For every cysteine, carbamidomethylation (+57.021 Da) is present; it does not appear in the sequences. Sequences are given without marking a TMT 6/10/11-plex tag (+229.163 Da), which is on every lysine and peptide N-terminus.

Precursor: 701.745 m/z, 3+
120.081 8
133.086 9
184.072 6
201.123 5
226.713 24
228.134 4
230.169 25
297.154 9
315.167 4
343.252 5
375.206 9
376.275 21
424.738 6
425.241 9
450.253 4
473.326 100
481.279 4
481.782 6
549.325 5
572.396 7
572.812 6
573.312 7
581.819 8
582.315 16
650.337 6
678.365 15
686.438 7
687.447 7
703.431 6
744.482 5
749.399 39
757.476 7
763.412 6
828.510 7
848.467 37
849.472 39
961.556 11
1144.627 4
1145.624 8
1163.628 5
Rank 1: GYVEAVLNSLAANVPK [0.99]
Monoisotopic mass: 2102.2141 Da | Stretches of unproven order: G1-Y2, N8-L10
Peak labels:
- int. SL, 201.123
- int. LN, 228.134
- tag ion, 230.169
- int. LNS-H2O, 297.154
- int. LNS, 315.167
- y1, 376.275
- b2, 450.253
- y2, 473.326
- b3, 549.325
- y3, 572.396
- b4, 678.365
- y4, 686.438
- b5, 749.399
- y5, 757.476
- y6, 828.510
- b6, 848.467
- b6 isotope, 849.472
- b7, 961.556
- b9-H2O, 1144.627

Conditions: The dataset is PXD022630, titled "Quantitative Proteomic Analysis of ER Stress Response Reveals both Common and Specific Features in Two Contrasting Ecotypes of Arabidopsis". The sample was taken from Arabidopsis thaliana. The sample: material: whole seedlings. The protease here was trypsin. Run on Q Exactive, fragmented with HCD.